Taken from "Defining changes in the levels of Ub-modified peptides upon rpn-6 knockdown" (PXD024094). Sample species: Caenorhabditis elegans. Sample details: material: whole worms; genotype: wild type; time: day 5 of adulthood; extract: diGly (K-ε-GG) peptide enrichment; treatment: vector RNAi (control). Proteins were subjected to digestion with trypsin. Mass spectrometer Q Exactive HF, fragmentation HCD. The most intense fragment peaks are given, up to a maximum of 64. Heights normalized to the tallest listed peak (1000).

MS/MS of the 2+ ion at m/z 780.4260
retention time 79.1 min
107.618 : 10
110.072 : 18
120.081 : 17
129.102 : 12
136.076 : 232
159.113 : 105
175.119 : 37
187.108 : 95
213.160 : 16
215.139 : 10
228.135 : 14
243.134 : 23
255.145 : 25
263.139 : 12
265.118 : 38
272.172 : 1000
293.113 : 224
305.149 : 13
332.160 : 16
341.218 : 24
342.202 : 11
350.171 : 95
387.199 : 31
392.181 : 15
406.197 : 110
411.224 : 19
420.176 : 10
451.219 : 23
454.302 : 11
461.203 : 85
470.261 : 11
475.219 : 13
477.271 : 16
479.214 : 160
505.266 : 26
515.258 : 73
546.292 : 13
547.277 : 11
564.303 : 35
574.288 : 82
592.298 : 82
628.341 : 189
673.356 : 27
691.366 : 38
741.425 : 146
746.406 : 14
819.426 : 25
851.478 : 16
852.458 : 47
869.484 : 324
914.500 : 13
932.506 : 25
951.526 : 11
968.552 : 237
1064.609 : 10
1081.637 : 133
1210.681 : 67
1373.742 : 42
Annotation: imm Y at 136.076, a2 at 159.113, y1 at 175.119, b2 at 187.108, int(LV) at 213.160, int(EL-CO) at 215.139, int(VQ) at 228.135, int(EL) at 243.134, y2-NH3 at 255.145, int(VY) at 263.139, int(YE-CO) at 265.118, y2 at 272.172, int(YE) at 293.113, b3-H2O at 332.160, int(LVQ) at 341.218, int(ELV) at 342.202, b3 at 350.171, y3 at 387.199, int(VYE) at 392.181, int(YEL) at 406.197, a4 at 451.219, int(LVQL) at 454.302, b4-H2O at 461.203, int(ELVQ) at 470.261, b4 at 479.214, int(VYEL) at 505.266, y4 at 515.258, a5 at 564.303, b5-H2O at 574.288, b5 at 592.298, y5 at 628.341, b6-H2O at 673.356, b6 at 691.366, y6 at 741.425, b7 at 819.426, y7-H2O at 851.478, y7-NH3 at 852.458, y7 at 869.484, b8-H2O at 914.500, b8 at 932.506, y8-NH3 at 951.526, y8 at 968.552, y9-NH3 at 1064.609, y9 at 1081.637, y10 at 1210.681, y11 at 1373.742
Candidate peptides:
1) SVYELVQLIQDPR [low, 50%]
2) SVYELVQIIQDPR [low, 50%]